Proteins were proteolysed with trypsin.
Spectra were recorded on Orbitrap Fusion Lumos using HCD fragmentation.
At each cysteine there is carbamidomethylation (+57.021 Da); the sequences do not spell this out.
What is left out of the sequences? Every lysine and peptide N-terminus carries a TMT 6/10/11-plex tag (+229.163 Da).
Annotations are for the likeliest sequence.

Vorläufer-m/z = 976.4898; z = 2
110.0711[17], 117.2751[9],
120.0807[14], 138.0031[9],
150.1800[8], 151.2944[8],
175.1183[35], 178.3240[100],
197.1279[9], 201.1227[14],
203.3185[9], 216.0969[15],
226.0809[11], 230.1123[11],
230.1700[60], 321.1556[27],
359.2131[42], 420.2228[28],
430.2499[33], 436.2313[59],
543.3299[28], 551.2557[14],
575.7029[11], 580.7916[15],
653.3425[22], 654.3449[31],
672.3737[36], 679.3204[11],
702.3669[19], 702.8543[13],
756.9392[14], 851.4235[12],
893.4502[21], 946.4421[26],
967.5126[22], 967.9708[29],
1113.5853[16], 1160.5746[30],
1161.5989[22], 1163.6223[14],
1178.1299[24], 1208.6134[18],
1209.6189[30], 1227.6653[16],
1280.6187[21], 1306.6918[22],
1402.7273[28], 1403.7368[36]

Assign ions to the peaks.
y(1) 175.1183
y(3) 436.2313
y(4) 551.2557
y(5) 679.3204
y(7) 893.4502
y(10) 1280.6187
b(1) 359.2131
b(2) 430.2499
b(3) 543.3299
b(4) 672.3737
b(6) 946.4421
b(8) 1160.5746
prec-NH3^2 967.9708
imm. F 120.0807
intact tag 230.1700

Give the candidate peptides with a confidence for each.
1. EALENCITLQDFNR: very high

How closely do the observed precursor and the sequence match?
The theoretical m/z is 976.4909, which gives an error of -1.1 ppm.

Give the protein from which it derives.
Condensin complex subunit 3 (NCAPG, Q9BPX3), residues 504 to 517.